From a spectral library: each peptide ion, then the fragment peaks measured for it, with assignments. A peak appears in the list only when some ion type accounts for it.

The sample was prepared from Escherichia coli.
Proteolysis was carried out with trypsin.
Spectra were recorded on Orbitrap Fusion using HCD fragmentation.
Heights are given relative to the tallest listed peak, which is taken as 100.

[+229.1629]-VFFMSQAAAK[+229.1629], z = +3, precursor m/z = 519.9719
Peak: 120.080 / 13 "Imm-F"
Peak: 376.281 / 42 "y1"
Peak: 447.319 / 68 "y2"
Peak: 476.313 / 36 "b2"
Peak: 518.356 / 61 "y3"
Peak: 589.392 / 31 "y4"
Peak: 595.388 / 11 "a3"
Peak: 623.381 / 100 "b3"
Peak: 754.422 / 39 "b4"
Peak: 823.442 / 16 "b5-18"
Peak: 841.453 / 12 "b5"
Peak: 969.509 / 10 "b6"
Match probability: 99%